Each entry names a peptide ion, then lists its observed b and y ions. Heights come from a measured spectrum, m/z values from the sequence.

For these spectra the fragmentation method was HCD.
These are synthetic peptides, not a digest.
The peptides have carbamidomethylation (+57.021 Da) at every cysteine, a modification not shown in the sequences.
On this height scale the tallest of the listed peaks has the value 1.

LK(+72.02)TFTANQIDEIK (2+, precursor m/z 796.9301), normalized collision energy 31
Ion at 147.113, int. 0.53 <y1+>
Ion at 260.197, int. 0.30 <y2+>
Ion at 314.207, int. 1.00 <b2+>
Ion at 373.208, int. 0.01 <y6++>
Ion at 389.239, int. 0.06 <y3+>
Ion at 415.255, int. 0.42 <b3+>
Ion at 504.266, int. 0.22 <y4+>
Ion at 545.301, int. 0.04 <b9++>
Ion at 562.324, int. 0.24 <b4+>
Ion at 617.350, int. 0.09 <y5+>
Ion at 640.330, int. 0.05 <y11++>
Ion at 663.371, int. 0.06 <b5+>
Ion at 667.335, int. 0.01 <b11++>
Ion at 734.408, int. 0.06 <b6+>
Ion at 740.388, int. 0.05 <y12++>
Ion at 745.409, int. 0.09 <y6+>
Ion at 848.451, int. 0.01 <b7+>
Ion at 859.452, int. 0.10 <y7+>
Ion at 930.489, int. 0.35 <y8+>
Ion at 976.510, int. 0.06 <b8+>
Ion at 1031.537, int. 0.31 <y9+>
Ion at 1204.621, int. 0.04 <b10+>
Ion at 1279.653, int. 0.73 <y11+>

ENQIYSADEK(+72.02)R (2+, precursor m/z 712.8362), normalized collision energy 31
Ion at 175.119, int. 0.43 <y1+>
Ion at 244.093, int. 0.11 <b2+>
Ion at 372.151, int. 0.59 <b3+>
Ion at 375.235, int. 0.20 <y2+>
Ion at 389.190, int. 0.01 <y6++>
Ion at 485.235, int. 0.11 <b4+>
Ion at 504.278, int. 0.15 <y3+>
Ion at 591.293, int. 0.06 <y9++>
Ion at 619.305, int. 0.09 <y4+>
Ion at 648.299, int. 0.11 <b5+>
Ion at 648.315, int. 0.11 <y10++>
Ion at 690.342, int. 0.22 <y5+>
Ion at 777.374, int. 0.56 <y6+>
Ion at 940.437, int. 1.00 <y7+>
Ion at 1053.521, int. 0.22 <y8+>
Ion at 1181.580, int. 0.05 <y9+>

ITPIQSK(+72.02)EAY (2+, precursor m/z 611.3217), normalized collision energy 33
Ion at 182.081, int. 1.00 <y1+>
Ion at 215.139, int. 0.33 <b2+>
Ion at 253.118, int. 0.35 <y2+>
Ion at 312.192, int. 0.07 <b3+>
Ion at 382.161, int. 0.03 <y3+>
Ion at 399.187, int. 0.09 <y6++>
Ion at 425.276, int. 0.03 <b4+>
Ion at 553.334, int. 0.08 <b5+>
Ion at 582.277, int. 0.02 <y4+>
Ion at 640.366, int. 0.03 <b6+>
Ion at 669.309, int. 0.02 <y5+>
Ion at 797.368, int. 0.01 <y6+>
Ion at 840.483, int. 0.07 <b7+>
Ion at 910.452, int. 0.01 <y7+>
Ion at 969.525, int. 0.08 <b8+>
Ion at 1007.504, int. 0.03 <y8+>
Ion at 1040.562, int. 0.02 <b9+>

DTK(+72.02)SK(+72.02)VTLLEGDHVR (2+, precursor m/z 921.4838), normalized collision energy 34
Ion at 175.119, int. 0.26 <y1+>
Ion at 217.082, int. 0.05 <b2+>
Ion at 274.187, int. 0.06 <y2+>
Ion at 411.246, int. 0.46 <y3+>
Ion at 417.198, int. 0.30 <b3+>
Ion at 504.230, int. 0.10 <b4+>
Ion at 526.273, int. 0.04 <y4+>
Ion at 583.295, int. 0.34 <y5+>
Ion at 704.346, int. 0.07 <b5+>
Ion at 712.337, int. 0.34 <y6+>
Ion at 825.421, int. 0.37 <y7+>
Ion at 904.462, int. 0.05 <b7+>
Ion at 938.505, int. 0.30 <y8+>
Ion at 1039.553, int. 1.00 <y9+>
Ion at 1138.621, int. 0.58 <y10+>
Ion at 1338.738, int. 0.23 <y11+>
Ion at 1425.770, int. 0.42 <y12+>
Ion at 1625.886, int. 0.02 <y13+>

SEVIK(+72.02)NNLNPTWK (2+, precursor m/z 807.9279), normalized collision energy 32
Ion at 147.113, int. 0.24 <y1+>
Ion at 217.082, int. 1.00 <b2+>
Ion at 316.150, int. 0.97 <b3+>
Ion at 333.192, int. 0.29 <y2+>
Ion at 429.234, int. 0.09 <b4+>
Ion at 434.240, int. 0.06 <y3+>
Ion at 531.293, int. 0.81 <y4+>
Ion at 593.814, int. 0.13 <y9++>
Ion at 629.350, int. 0.07 <b5+>
Ion at 641.836, int. 0.01 <b11++>
Ion at 645.336, int. 0.20 <y5+>
Ion at 650.356, int. 0.03 <y10++>
Ion at 699.891, int. 0.01 <y11++>
Ion at 758.420, int. 0.14 <y6+>
Ion at 764.412, int. 0.03 <y12++>
Ion at 857.436, int. 0.01 <b7+>
Ion at 872.462, int. 0.20 <y7+>
Ion at 970.520, int. 0.04 <b8+>
Ion at 986.505, int. 0.46 <y8+>
Ion at 1084.563, int. 0.01 <b9+>
Ion at 1181.616, int. 0.02 <b10+>
Ion at 1186.621, int. 0.49 <y9+>
Ion at 1282.664, int. 0.01 <b11+>
Ion at 1299.706, int. 0.24 <y10+>
Ion at 1398.774, int. 0.03 <y11+>